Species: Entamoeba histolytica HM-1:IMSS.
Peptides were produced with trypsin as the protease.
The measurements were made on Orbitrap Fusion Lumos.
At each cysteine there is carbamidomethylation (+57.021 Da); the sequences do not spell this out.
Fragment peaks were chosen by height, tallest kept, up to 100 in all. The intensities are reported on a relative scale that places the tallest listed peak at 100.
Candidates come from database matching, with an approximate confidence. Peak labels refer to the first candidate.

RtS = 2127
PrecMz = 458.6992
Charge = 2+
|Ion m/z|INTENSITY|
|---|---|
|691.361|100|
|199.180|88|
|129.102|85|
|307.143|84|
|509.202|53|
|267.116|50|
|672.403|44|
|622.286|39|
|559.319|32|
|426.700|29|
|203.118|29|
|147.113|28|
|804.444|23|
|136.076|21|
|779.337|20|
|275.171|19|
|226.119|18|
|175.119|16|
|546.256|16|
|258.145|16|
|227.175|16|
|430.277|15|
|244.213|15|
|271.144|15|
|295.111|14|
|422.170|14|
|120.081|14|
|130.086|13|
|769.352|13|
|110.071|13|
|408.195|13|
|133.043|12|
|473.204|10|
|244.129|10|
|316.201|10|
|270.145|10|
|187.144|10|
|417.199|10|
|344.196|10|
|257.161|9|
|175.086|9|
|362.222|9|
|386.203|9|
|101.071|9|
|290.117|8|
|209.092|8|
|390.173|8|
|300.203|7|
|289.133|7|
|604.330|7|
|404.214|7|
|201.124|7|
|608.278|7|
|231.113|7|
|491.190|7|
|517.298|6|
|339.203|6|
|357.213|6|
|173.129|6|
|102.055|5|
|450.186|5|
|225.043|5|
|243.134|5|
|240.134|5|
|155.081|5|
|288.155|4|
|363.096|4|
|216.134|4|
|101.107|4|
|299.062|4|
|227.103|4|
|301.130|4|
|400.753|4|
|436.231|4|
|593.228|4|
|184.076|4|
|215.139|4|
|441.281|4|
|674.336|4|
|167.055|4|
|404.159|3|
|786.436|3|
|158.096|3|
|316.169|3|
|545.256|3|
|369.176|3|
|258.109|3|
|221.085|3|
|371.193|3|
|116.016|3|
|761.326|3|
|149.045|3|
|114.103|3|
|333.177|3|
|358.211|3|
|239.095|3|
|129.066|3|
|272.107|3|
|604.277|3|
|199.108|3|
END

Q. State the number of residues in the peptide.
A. Its length is 7 residues.

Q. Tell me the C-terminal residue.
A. That is lysine (K).

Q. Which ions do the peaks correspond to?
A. 101.107 -> imm. K, 120.081 -> imm. F, 129.102 -> y1-H2O, 130.086 -> y1-NH3, 133.043 -> imm. C(cam), 147.113 -> y1, 231.113 -> b2-CH4SO, 267.116 -> a2, 289.133 -> y2-H2O, 290.117 -> y2-NH3, 295.111 -> b2, 307.143 -> y2, 344.196 -> b3-CH4SO, 363.096 -> internal SDC, 404.159 -> y3-H2O, 408.195 -> b3, 422.170 -> y3, 426.700 -> precursor-CH4SO 2+, 450.186 -> precursor-NH3 2+, 491.190 -> y4-H2O, 509.202 -> y4, 546.256 -> b5-CH4SO, 604.277 -> y5-H2O, 622.286 -> y5, 769.352 -> y6

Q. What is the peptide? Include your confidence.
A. M[+15.9949]FLSDCK
How sure: 99%
Probably mixed in: IISSLEQK [z=2] - 227.175 -> b2, 275.171 -> y2, 404.214 -> y3, 517.298 -> y4, 604.330 -> y5, 691.361 -> y6, 804.444 -> y7